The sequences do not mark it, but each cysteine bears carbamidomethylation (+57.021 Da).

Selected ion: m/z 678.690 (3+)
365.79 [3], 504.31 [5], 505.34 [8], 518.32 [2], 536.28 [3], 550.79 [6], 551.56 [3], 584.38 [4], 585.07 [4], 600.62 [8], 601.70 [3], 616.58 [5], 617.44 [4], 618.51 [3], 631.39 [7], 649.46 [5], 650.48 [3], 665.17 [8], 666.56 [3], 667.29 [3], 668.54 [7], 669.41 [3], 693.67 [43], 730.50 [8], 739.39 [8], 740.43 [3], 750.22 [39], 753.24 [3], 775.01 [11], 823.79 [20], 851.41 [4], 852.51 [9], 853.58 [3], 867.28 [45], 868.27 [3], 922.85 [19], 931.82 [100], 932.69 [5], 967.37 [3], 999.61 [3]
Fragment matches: 518.32 = b5-H2O | 536.28 = b5 | 550.79 = y11++ | 600.62 = y12++ | 631.39 = b6-H2O | 649.46 = b6 | 665.17 = y13++ | 693.67 = y14++ | 730.50 = y7 | 750.22 = y15++ | 823.79 = y16++ | 867.28 = y17++ | 922.85 = y18-H2O++ or y18-NH3++ | 931.82 = y18++
Assignment: TAESFLGEVGLSIPSGEKGR
Confidence: 0.99
Could also be: none
Modified residues: none | Calculated mass: 2033.0429 Da | Matched intensity: 73% | Backbone bonds with an ion: 9 of 19 | Measured neutral mass: 2033.048 Da

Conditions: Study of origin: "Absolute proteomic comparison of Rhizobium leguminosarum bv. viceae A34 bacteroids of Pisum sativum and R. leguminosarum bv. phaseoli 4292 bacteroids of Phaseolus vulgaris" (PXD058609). Conditions of this sample: material: root nodule bacteroids. Protease used: trypsin. Peptides were fragmented with CID and the spectra were recorded on LTQ Orbitrap. Fragment tolerance: 0.5 m/z.